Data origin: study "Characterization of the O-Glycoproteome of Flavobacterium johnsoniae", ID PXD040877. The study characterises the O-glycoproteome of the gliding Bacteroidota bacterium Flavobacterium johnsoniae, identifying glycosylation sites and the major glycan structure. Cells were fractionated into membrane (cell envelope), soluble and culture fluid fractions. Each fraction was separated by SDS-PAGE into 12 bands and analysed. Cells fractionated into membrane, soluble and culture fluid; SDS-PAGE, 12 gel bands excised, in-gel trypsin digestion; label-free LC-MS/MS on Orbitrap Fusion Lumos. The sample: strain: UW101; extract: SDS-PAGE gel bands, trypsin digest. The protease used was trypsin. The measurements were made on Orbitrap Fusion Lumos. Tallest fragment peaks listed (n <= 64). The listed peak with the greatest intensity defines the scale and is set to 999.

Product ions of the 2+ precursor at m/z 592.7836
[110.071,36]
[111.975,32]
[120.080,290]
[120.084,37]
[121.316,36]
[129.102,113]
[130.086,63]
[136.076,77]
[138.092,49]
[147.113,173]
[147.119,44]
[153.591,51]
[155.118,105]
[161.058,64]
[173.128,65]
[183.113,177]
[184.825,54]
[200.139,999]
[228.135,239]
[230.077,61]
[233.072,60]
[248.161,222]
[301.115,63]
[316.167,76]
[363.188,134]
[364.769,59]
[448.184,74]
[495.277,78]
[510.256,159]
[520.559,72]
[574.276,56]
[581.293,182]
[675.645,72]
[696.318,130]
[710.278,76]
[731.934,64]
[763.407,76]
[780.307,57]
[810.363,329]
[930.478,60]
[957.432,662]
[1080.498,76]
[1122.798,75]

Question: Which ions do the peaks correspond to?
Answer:
  147.11 y1+ +K
  248.16 y2+ +T
  363.19 y3+ +D
  510.26 y4+ +F
  581.29 y5+ +A
  696.32 y6+ +D
  810.36 y7+ +N
  957.43 y8+ +F
  228.14 b2+ +NL
  129.10 y1-H2O+
  130.09 y1-NH3+
  200.14 a2+
  230.08 internal-ND
  301.12 internal-NDA
  448.18 internal-FNDA
  120.08 imm. F

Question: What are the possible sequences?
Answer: NLFNDAFDTK
Chance of being right: 0.99

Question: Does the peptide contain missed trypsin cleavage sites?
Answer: No, none.

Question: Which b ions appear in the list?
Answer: b2.